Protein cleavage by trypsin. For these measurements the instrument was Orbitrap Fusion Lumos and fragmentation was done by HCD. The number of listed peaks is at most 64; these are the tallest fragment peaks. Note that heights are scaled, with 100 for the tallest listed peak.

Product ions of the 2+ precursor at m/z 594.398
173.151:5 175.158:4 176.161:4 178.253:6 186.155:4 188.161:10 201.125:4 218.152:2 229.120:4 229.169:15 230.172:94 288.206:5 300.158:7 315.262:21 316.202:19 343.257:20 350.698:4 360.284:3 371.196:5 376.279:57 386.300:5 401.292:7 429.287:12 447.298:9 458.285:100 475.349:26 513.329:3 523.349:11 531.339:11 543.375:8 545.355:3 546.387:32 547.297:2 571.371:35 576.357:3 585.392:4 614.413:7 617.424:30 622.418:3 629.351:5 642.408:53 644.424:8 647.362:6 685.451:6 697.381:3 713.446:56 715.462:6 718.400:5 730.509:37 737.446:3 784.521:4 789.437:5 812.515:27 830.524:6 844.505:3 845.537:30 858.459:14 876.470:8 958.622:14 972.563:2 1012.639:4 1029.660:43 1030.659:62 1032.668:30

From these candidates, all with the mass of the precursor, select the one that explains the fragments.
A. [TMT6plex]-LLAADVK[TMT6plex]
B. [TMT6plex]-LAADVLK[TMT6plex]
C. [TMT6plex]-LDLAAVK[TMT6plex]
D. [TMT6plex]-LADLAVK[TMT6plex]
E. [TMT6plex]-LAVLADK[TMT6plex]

C; [TMT6plex]-LDLAAVK[TMT6plex]. The b and y ions that match come to 6 for A, 4 for B, 12 for C, 8 for D and 4 for E.

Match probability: 99%
Marked peaks: 376.28 [y1], 475.35 [y2], 546.39 [y3], 617.42 [y4], 730.51 [y5], 845.54 [y6], 343.26 [b1], 458.29 [b2], 571.37 [b3], 642.41 [b4], 713.45 [b5], 812.52 [b6], 315.26 [a1], 543.38 [a3], 614.41 [a4], 685.45 [a5], 784.52 [a6], 585.39 [p-18^2], 201.13 [int(DL-28)], 229.12 [int(DL)], 300.16 [int(DLA)], 371.20 [int(DLAA)], 230.17 [tag ion]